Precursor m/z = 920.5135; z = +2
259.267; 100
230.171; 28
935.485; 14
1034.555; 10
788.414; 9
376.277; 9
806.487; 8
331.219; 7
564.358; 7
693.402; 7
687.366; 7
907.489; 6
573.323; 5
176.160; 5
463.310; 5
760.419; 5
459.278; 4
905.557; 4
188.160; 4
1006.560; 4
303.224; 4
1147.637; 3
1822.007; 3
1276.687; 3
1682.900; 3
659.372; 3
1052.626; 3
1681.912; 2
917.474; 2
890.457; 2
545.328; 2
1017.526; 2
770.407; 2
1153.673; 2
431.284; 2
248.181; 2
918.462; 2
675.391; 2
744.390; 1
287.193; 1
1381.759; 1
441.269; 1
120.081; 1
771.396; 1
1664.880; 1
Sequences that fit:
  [TMT6plex]-TQNNTFVIETSK[TMT6plex] (confident)
Modified residues: a TMT 6/10/11-plex tag on the N-terminus and a TMT 6/10/11-plex tag on K12
Chemical formula: C75[13C]8H136N18[15N]2O26
Matched intensity: 58%
Cleavages seen: 11 of 11
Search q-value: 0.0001
From protein: Bacilliredoxin reductase Bdr (bdr, P50736)
Residues: 103-114
Taxon: Bacillus subtilis
Measured neutral mass: 1839.012 Da
Assigned peaks:
  376.277 y1 +K[TMT6plex]
  463.310 y2 +S
  564.358 y3 +T
  693.402 y4 +E
  806.487 y5 +I
  905.557 y6 +V
  1052.626 y7 +F
  1153.673 y8 +T
  1381.759 y10 +NN
  331.219 b1 +[TMT6plex]-T
  459.278 b2 +Q
  573.323 b3 +N
  687.366 b4 +N
  788.414 b5 +T
  935.485 b6 +F
  1034.555 b7 +V
  1147.637 b8 +I
  1276.687 b9 +E
  675.391 y4-H2O
  441.269 b2-H2O
  770.407 b5-H2O
  917.474 b6-H2O
  918.462 b6-NH3
  1017.526 b7-NH3
  303.224 a1
  431.284 a2
  545.328 a3
  659.372 a4
  760.419 a5
  907.489 a6
  1006.560 a7
  120.081 Imm-F
  230.171 cleaved tag

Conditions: In terms of species, the sample is from Bacillus subtilis PY79. Sample details: strain: PY79; material: mature spores; extract: high pH reversed-phase peptide fraction; fraction: 4. The peptides result from digestion with trypsin. For these measurements the instrument was Orbitrap Fusion.